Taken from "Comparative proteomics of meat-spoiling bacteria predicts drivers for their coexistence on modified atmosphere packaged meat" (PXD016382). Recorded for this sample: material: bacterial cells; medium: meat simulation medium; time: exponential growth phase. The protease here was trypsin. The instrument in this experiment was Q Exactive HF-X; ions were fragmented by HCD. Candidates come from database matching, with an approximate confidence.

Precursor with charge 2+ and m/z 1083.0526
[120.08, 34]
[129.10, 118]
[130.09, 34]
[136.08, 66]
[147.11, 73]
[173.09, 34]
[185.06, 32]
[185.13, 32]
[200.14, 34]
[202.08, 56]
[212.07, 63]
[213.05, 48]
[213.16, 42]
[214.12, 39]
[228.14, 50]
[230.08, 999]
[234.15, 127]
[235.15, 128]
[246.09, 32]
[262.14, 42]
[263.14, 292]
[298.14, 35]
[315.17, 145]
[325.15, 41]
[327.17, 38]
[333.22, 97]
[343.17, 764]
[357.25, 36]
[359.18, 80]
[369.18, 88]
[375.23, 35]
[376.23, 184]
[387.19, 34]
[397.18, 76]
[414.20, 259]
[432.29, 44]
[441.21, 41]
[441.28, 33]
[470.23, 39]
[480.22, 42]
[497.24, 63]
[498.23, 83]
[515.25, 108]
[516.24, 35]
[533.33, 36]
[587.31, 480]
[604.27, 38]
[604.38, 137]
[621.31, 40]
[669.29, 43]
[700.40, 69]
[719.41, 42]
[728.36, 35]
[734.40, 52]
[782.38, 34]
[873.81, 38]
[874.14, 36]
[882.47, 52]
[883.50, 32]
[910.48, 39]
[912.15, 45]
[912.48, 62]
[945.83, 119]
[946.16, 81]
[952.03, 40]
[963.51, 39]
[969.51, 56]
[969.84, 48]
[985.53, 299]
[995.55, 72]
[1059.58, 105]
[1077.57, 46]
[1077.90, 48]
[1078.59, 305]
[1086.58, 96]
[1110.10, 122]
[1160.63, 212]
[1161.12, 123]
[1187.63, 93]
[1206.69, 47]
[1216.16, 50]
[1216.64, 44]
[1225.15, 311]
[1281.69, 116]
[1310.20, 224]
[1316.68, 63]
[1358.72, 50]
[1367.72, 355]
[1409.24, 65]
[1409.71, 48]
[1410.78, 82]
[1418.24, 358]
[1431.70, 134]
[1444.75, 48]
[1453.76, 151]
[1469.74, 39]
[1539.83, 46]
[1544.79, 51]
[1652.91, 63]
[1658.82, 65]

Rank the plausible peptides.
YVIMNLDETTPSTLPDLDK
Conf.: high, 99%
Other contenders: nothing close

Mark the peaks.
587.31: y5
985.53: y9
263.14: b2
376.23: b3
1431.70: y13
235.15: a2
129.10: y1-H2O
1086.58: y10
1187.63: y11
359.18: IMN internal
147.11: y1
700.40: y6
136.08: imm. Y
1658.82: y15
1316.68: y12
734.40: b6
1544.79: y14
262.14: y2
441.21: PDLD internal
621.31: b5
375.23: y3
130.09: y1-NH3
387.19: TTPS internal
Likely interfering peptide: DNLATNGIETTGASHILEGFKPVYDATVVSK (3+), giving b2 230.08, y2 234.15, y3 333.22, b3 343.17, b4 414.20, y4 432.29, b5 515.25, y5 533.33, y7 719.41, y8 882.47, y10 1078.59, y11 1206.69, y13 1410.78, y14 1539.83, y15 1652.91